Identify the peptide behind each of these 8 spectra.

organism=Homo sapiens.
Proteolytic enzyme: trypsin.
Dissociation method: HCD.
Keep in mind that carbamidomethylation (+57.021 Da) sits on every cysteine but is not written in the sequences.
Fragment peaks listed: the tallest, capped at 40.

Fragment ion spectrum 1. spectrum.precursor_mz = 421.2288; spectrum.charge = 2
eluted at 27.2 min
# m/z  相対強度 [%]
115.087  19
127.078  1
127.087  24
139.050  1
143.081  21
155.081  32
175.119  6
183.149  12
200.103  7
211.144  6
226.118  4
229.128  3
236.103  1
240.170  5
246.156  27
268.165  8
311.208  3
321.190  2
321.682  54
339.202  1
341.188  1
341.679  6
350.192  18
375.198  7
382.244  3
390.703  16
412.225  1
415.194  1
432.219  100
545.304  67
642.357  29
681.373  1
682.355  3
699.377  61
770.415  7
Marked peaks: 115.087 (a2), 127.087 (GP-28 internal), 143.081 (b2), 155.081 (GP internal), 175.119 (y1), 183.149 (PL-28 internal), 200.103 (b3), 211.144 (PL internal), 226.118 (AGP internal), 229.128 (y2-17), 246.156 (y2), 268.165 (GPL internal), 321.682 (y6^2), 339.202 (AGPL internal), 341.188 (y7-18^2), 341.679 (y7-17^2), 350.192 (y7^2), 375.198 (y3), 412.225 (precursor-18^2), 415.194 (y4-17), 432.219 (y4), 545.304 (y5), 642.357 (y6), 681.373 (y7-18), 682.355 (y7-17), 699.377 (y7), 770.415 (y8)
Ranking:
1. AAGPLGEAR (prob. 0.99)
Error: -2.8 ppm

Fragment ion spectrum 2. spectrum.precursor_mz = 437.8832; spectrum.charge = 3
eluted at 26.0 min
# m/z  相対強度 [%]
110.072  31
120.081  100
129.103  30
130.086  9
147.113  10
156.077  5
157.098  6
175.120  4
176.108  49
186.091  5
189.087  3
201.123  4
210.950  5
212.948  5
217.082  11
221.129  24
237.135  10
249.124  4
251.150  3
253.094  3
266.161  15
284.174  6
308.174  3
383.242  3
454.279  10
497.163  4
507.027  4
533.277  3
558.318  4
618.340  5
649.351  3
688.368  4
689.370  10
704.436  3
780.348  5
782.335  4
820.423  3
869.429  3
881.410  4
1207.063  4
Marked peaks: 110.072 (Imm-H), 120.081 (Imm-F), 129.103 (y1-18), 130.086 (y1-17), 147.113 (y1), 189.087 (TN[Deamidated]-28 internal), 217.082 (TN[Deamidated] internal), 221.129 (a2), 237.135 (VH internal), 249.124 (b2), 251.150 (HL internal), 253.094 (DH internal), 266.161 (y2-18), 284.174 (y2), 308.174 (AVH internal), 383.242 (y3), 454.279 (y4), 497.163 (N[Deamidated]EDH internal)
Ranking:
1. FTN[Deamidated]EDHLAVHK (prob. 0.99)
Error: +1.7 ppm

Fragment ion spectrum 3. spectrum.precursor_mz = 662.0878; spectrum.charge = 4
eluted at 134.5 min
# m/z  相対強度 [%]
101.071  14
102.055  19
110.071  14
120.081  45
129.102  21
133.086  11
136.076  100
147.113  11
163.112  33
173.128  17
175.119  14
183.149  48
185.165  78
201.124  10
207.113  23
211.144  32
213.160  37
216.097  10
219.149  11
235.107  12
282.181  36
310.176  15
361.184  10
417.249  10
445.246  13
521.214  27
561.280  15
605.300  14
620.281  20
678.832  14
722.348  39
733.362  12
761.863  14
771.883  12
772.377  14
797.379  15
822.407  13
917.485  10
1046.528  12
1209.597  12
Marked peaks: 101.071 (Imm-Q), 102.055 (Imm-E), 110.071 (Imm-H), 120.081 (Imm-F), 129.102 (y1-18), 136.076 (Imm-Y), 147.113 (y1), 173.128 (TV-28 internal), 183.149 (LP-28 internal), 185.165 (a2), 201.124 (TV internal), 207.113 (AY-28 internal), 211.144 (LP internal), 213.160 (b2), 216.097 (SQ internal), 235.107 (AY internal), 282.181 (PLA internal), 310.176 (y2), 445.246 (PLAY internal), 561.280 (y4), 605.300 (y9^2), 678.832 (y10^2), 722.348 (y11^2), 771.883 (y12^2), 822.407 (y13^2), 917.485 (y7), 1046.528 (y8), 1209.597 (y9)
Ranking:
1. VLPLAYSQETVSFYEDLKNHYK at M+1 (prob. 0.90)

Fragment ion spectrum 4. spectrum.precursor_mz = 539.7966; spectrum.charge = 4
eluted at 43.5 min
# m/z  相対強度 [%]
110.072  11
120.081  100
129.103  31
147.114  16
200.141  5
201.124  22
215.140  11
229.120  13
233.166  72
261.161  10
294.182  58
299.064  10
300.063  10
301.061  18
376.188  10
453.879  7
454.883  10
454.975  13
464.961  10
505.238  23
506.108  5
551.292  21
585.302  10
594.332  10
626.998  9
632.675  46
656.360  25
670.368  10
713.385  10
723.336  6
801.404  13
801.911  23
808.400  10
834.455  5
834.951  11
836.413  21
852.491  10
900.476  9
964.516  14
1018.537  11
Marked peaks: 110.072 (Imm-H), 120.081 (Imm-F), 129.103 (y1-18), 147.114 (y1), 201.124 (LD-28 internal), 229.120 (LD internal), 233.166 (a2), 261.161 (b2), 294.182 (y2), 376.188 (b3), 551.292 (y9^2), 585.302 (b5-18), 594.332 (y15^3), 632.675 (y16^3), 656.360 (y11^2), 670.368 (y17^3), 713.385 (y12^2), 723.336 (y6), 834.455 (y14^2), 836.413 (y7), 964.516 (y8)
Ranking:
1. FLDLNKNPIHKIQEGDFK (prob. 0.99)
Error: +6.8 ppm

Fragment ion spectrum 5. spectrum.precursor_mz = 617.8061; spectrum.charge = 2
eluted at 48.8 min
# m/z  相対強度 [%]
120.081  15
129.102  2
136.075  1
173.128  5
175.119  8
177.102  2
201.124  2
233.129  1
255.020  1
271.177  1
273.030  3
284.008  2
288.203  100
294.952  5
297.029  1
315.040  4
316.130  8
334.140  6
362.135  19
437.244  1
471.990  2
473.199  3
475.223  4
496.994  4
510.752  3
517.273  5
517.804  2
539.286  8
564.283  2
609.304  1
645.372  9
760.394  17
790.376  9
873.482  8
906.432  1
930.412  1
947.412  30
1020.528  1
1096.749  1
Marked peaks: 120.081 (Imm-F), 175.119 (y1), 271.177 (y2-17), 288.203 (y2), 334.140 (a3), 362.135 (b3), 437.244 (y7^2), 473.199 (DKND internal), 475.223 (b4), 517.273 (y4), 539.286 (y9^2), 645.372 (y5), 760.394 (y6), 873.482 (y7), 947.412 (b8)
Ranking:
1. [Acetyl]-DGFIDKNDLR (prob. 0.99)
Error: -1.1 ppm

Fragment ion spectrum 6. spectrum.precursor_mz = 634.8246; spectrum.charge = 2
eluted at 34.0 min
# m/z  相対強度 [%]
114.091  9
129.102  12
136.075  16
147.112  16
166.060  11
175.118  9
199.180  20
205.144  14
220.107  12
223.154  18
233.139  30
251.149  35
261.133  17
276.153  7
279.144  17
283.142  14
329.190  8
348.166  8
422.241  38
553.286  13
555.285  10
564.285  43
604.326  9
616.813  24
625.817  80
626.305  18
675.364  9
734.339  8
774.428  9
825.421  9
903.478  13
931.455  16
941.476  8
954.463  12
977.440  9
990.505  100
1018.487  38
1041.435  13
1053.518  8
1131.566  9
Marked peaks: 114.091 (a1), 129.102 (y1-18), 147.112 (y1), 251.149 (a2), 261.133 (b2-18), 276.153 (y2), 279.144 (b2), 348.166 (b3-18), 555.285 (y10-18^2), 564.285 (y10^2), 604.326 (y5), 625.817 (precursor-18^2), 626.305 (precursor-17^2), 675.364 (y6), 734.339 (b7-18), 774.428 (y7), 903.478 (y8), 990.505 (y9)
Ranking:
1. [Acetyl]-VHSEVASLQEK (prob. 0.99)
Error: -4.9 ppm

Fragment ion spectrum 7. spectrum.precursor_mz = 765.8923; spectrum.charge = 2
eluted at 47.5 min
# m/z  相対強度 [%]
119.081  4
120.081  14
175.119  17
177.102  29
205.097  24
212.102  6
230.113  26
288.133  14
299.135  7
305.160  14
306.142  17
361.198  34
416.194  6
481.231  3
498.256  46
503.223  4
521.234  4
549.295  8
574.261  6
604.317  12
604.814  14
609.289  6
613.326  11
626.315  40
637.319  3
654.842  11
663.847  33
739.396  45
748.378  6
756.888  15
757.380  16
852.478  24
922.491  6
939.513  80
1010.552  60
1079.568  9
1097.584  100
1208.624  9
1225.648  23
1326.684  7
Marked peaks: 120.081 (Imm-F), 175.119 (y1), 177.102 (a2), 205.097 (b2), 212.102 (TQ-18 internal), 230.113 (TQ internal), 288.133 (b3-18), 306.142 (b3), 361.198 (y2), 416.194 (b4-18), 481.231 (y3-17), 498.256 (y3), 503.223 (b5-18), 521.234 (b5), 549.295 (y9^2), 574.261 (b6-18), 604.317 (y10-18^2), 604.814 (y10-17^2), 609.289 (y4-17), 613.326 (y10^2), 626.315 (y4), 654.842 (y11-18^2), 663.847 (y11^2), 739.396 (y5), 756.888 (precursor-18^2), 757.380 (precursor-17^2), 852.478 (y6), 922.491 (y7-17), 939.513 (y7), 1010.552 (y8), 1079.568 (y9-18), 1097.584 (y9), 1208.624 (y10-17), 1225.648 (y10), 1326.684 (y11)
Ranking:
1. GFTQSASLLQHWR (prob. 0.99)
Error: -2.5 ppm

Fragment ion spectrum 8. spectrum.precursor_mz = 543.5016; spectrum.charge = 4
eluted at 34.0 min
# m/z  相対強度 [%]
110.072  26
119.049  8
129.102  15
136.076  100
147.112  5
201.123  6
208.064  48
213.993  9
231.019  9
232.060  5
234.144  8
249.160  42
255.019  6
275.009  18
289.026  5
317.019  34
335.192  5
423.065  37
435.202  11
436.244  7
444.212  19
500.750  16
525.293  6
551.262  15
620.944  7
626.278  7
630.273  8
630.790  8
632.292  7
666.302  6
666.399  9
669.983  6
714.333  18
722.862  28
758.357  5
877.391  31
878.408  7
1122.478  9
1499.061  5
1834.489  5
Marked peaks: 110.072 (Imm-H), 129.102 (y1-18), 136.076 (Imm-Y), 147.112 (y1), 234.144 (y2), 249.160 (a2), 335.192 (y3), 436.244 (y4), 551.262 (y5), 630.273 (y10^2), 632.292 (y16^3), 669.983 (y17^3), 714.333 (b6), 877.391 (y7), 1122.478 (y9)
Ranking:
1. YIENHGVVHNMYYN[Deamidated]TTSK (prob. 0.99)
Error: -0.8 ppm